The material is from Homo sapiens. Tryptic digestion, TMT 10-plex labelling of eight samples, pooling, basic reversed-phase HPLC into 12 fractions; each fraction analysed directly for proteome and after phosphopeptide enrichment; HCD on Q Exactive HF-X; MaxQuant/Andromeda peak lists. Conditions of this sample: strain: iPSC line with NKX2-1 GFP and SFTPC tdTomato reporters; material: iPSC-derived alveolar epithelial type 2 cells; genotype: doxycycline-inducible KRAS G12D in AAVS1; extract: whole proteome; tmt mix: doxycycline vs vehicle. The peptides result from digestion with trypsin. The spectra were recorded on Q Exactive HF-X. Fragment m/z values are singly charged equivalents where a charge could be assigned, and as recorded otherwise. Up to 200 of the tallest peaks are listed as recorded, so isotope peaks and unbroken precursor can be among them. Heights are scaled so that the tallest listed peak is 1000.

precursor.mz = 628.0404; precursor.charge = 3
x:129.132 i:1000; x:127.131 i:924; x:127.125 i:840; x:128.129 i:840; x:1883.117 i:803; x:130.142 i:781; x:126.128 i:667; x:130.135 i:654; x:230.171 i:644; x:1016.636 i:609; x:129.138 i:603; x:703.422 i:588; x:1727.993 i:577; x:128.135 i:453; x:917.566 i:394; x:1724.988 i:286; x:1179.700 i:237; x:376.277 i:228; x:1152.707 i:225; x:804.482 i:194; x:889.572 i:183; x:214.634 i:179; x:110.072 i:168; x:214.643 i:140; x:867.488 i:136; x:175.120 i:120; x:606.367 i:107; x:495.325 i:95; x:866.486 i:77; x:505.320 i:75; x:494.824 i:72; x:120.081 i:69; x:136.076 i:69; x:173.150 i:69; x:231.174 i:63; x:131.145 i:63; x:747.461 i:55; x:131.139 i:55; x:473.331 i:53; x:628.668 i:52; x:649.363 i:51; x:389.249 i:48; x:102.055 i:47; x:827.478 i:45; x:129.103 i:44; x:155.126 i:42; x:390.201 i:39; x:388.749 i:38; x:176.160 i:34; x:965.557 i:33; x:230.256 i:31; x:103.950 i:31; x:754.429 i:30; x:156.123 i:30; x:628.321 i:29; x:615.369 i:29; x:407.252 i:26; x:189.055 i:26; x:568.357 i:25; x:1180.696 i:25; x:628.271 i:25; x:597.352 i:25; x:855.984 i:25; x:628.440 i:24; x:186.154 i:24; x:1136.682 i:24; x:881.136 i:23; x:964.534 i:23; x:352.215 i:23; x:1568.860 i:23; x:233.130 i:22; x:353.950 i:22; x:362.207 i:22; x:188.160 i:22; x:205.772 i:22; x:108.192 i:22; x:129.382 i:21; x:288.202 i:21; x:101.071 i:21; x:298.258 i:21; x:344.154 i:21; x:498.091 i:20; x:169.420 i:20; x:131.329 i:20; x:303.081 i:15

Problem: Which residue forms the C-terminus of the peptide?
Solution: Lysine, written K.

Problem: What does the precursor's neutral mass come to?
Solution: M = (m/z − 1.00728) × 3 = 1881.099 Da.

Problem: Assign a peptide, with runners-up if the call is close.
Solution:
1. (tmt)-C(cam)GK(tmt)IVYPTEK(tmt) 99%

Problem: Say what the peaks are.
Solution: 376.277 [y1 +K(tmt)]; 505.320 [y2 +E]; 606.367 [y3 +T]; 703.422 [y4 +P]; 352.215 [y4++]; 866.486 [y5 +Y]; 965.557 [y6 +V]; 390.201 [b1 +(tmt)-C(cam)]; 804.482 [b3 +GK(tmt)]; 917.566 [b4 +I]; 1016.636 [b5 +V]; 1179.700 [b6 +Y]; 362.207 [a1]; 889.572 [a4]; 102.055 [Imm-E]; 136.076 [Imm-Y]; 230.171 [tag ion]; 126.128 [tag reporter]; 127.125 [tag reporter]; 127.131 [tag reporter]; 128.129 [tag reporter]; 128.135 [tag reporter]; 129.132 [tag reporter]; 129.138 [tag reporter]; 130.135 [tag reporter]; 130.142 [tag reporter]; 131.139 [tag reporter]; 131.145 [tag reporter]; 231.174 [tag ion isotope]; 1180.696 [b6 isotope]

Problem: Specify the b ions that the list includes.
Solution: b1, b3, b4, b5 and b6.

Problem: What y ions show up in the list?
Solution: y1, y2, y3, y4, y5 and y6.